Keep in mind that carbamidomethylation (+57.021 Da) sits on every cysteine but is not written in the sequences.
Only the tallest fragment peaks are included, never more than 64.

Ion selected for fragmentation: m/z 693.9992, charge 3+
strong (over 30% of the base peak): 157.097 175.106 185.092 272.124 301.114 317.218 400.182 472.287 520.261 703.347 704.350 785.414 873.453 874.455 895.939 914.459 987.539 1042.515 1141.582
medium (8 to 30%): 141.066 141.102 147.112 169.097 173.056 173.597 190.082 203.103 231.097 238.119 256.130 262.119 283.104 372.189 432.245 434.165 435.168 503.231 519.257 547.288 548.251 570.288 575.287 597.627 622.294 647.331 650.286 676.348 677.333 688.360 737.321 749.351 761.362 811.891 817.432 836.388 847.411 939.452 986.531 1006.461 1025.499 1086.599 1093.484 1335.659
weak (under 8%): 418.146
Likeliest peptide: TTSPATDAGHVQEPSEPSLR (0.90)
PTMs: none
Calculated monoisotopic mass: 2078.9869 Da
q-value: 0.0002
Protein: Aminoacyl tRNA synthase complex-interacting multifunctional protein 2 (Aimp2, Q32PX2)
Protein's organism: Rattus norvegicus
Order taken from the database: D7-A8, G9-H10, S15-E16, P17-R20
Fragment ions: 141.10: int. PA-CO | 169.10: int. PA | 175.11: a2 | 185.09: b2-H2O | 203.10: b2 | 238.12: int. SPA-H2O | 256.13: int. SPA | 272.12: b3-H2O | 472.29: y4 | 597.63: y17^3 | 688.36: y6 | 761.36: y14^2 | 785.41: y7 | 811.89: y15^2 | 847.41: y16^2 | 895.94: y17^2 | 914.46: y8 | 939.45: y18^2 | 1025.50: y9-NH3 | 1042.52: y9 | 1141.58: y10 | 1335.66: y12
Further peaks fit a co-eluting peptide: DGQVIGIGAGQQSR, 2+, precursor 693.36. Ions: 173.06: b2 | 301.11: b3 | 400.18: b4 | 570.29: b6 | 575.29: y5 | 703.35: y7 | 873.45: y9 | 986.53: y10

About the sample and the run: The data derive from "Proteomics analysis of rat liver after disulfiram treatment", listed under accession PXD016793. Species of origin: Rattus norvegicus. Experimental condition: strain: Sprague-Dawley; material: liver; treatment: disulfiram; dose: 100 mg/kg body weight; medium: standard diet; time: 12 weeks. Proteins were proteolysed with trypsin. Mass spectrometer: Q Exactive. Fragmentation method: HCD.